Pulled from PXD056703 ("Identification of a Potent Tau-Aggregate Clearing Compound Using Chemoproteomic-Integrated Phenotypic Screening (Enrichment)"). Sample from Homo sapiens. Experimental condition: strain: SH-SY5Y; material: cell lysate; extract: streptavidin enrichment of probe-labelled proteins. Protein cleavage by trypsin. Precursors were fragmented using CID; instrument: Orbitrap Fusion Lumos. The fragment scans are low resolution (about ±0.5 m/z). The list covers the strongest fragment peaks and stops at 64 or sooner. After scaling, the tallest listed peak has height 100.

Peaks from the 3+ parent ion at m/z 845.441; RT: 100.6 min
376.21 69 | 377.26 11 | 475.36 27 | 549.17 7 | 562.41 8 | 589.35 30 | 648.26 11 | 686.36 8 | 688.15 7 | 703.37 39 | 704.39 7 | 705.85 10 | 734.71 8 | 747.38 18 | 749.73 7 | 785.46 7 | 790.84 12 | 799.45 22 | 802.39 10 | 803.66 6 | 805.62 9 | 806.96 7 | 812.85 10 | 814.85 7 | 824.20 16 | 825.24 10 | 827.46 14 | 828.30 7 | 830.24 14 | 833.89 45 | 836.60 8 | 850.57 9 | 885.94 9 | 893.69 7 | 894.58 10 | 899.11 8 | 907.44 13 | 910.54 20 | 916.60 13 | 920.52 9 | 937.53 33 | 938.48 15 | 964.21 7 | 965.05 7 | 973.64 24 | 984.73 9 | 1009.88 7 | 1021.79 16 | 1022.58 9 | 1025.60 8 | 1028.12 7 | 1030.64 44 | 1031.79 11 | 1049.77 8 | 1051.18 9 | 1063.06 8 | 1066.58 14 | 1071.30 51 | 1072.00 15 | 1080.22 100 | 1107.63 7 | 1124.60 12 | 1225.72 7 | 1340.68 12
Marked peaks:
m/z 376.21: y1 +K(+229.16)
m/z 475.36: y2 +V
m/z 589.35: y3 +N
m/z 703.37: y4 +N
m/z 850.57: y5 +F
m/z 937.53: y6 +S
m/z 1066.58: y7 +E
m/z 705.85: y10^2+ +TDQ
m/z 812.85: y12^2+ +DV
m/z 894.58: y13^2+ +Y
m/z 549.17: b6
m/z 648.26: b7 +V
m/z 747.38: b8 +V
m/z 910.54: b9 +Y
m/z 1025.60: b10 +D
m/z 1124.60: b11 +V
m/z 1225.72: b12 +T
m/z 1340.68: b13 +D
m/z 799.45: b15^2+ +QE
m/z 916.60: b17^2+ +SF
m/z 973.64: b18^2+ +N
m/z 1030.64: b19^2+ +N
m/z 1080.22: b20^2+ +V
m/z 686.36: y4-17
m/z 920.52: y6-17
m/z 833.89: b16-18^2+
m/z 907.44: b17-18^2+
m/z 1071.30: b20-18^2+
m/z 790.84: b15-17^2+ or b15-18^2+
m/z 377.26: y1 isotope
m/z 704.39: y4 isotope
m/z 938.48: y6 isotope
Top hit: GAHGIIVVYDVTDQESFNNVK(+229.16) (99%)
Backbone bonds with an ion: 15 of 20
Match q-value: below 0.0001
Protein's organism: Homo sapiens
Precursor neutral mass: 2533.301 Da